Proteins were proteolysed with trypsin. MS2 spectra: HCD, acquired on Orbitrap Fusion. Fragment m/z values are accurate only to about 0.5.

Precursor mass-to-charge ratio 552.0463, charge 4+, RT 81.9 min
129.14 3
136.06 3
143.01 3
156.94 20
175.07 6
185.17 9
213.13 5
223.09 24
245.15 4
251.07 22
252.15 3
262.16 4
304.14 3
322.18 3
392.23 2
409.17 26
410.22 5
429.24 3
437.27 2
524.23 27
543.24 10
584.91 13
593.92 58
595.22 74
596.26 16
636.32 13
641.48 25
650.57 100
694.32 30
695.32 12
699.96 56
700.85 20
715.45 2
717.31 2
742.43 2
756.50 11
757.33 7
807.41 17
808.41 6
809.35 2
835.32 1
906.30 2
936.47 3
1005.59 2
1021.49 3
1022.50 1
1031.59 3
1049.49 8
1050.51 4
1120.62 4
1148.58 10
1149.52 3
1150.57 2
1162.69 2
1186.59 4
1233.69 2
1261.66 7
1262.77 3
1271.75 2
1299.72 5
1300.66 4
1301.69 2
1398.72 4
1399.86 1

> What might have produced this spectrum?
1. HIADTYRVETLVLVADFSR: 99%

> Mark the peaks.
y1 = 175.07 | y2 = 262.16 | y3 = 409.17 | y4 = 524.23 | y5 = 595.22 | y6 = 694.32 | y7 = 807.41 | y10 = 1120.62 | b2 = 251.07 | b3 = 322.18 | b4 = 437.27 | b7++ = 429.24 | b9++ = 543.24 | b10 = 1186.59 | b10++ = 593.92 | b11 = 1299.72 | b11++ = 650.57 | b12 = 1398.72 | b12++ = 699.96 | b13++ = 756.50 | y2-NH3 = 245.15 | b3-H2O = 304.14 | b10-H2O++ = 584.91 | b11-H2O++ = 641.48 | a2 = 223.09 | immonium Y = 136.06 | y3 M+1 = 410.22 | y5 M+1 = 596.26 | y6 M+1 = 695.32 | y7 M+1 = 808.41 | b11 M+1 = 1300.66 | b12 M+1 = 1399.86

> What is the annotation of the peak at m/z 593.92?
The peak at m/z 593.92 comes from b10++, that is, the first 10 residues (HIADTYRVET), charge 2+.